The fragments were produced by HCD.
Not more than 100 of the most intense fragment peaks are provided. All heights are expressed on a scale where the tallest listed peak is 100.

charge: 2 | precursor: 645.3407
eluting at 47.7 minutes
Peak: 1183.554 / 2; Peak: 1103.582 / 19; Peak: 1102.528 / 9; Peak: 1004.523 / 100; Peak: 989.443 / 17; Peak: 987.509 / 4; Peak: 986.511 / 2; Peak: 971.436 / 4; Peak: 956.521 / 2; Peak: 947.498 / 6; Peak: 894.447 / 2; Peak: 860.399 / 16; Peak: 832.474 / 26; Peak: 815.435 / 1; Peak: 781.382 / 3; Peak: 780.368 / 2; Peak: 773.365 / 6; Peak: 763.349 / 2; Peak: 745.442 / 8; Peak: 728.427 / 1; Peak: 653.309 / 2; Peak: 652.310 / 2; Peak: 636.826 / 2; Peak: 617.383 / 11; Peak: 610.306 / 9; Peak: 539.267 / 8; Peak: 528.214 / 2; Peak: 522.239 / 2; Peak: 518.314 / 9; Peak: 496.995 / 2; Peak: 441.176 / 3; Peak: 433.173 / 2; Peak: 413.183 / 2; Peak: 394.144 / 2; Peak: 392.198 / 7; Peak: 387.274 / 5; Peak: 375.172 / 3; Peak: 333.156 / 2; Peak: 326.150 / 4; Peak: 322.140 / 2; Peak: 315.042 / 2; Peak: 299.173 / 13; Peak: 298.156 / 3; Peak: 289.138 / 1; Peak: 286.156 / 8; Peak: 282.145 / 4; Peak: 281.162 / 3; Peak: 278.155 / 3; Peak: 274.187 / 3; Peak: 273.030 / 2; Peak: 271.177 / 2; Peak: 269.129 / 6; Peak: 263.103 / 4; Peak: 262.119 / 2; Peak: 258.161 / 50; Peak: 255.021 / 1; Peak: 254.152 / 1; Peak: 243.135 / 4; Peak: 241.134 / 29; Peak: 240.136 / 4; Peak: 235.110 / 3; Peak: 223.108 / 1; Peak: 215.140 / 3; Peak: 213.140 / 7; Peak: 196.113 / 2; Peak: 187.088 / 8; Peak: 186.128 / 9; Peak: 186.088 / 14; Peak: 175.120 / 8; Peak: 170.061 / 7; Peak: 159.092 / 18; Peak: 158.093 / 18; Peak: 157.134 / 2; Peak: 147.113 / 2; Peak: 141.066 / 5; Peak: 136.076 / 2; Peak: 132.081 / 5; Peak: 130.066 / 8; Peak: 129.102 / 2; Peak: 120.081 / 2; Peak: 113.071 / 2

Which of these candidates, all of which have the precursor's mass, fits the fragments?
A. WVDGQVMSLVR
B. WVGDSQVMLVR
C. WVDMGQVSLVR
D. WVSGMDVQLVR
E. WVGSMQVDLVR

(B)
Series b and y, matched ions: 7 for A, 11 for B, 6 for C, 6 for D and 7 for E.

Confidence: 0.99
Peak labels: 158.093 -> y1-NH3, 159.092 -> imm W, 175.120 -> y1, 258.161 -> a2, 274.187 -> y2, 286.156 -> b2, 387.274 -> y3, 518.314 -> y4, 617.383 -> y5, 636.826 -> precursor-NH3++, 745.442 -> y6, 832.474 -> y7, 947.498 -> y8, 986.511 -> y9-H2O, 1004.523 -> y9, 1103.582 -> y10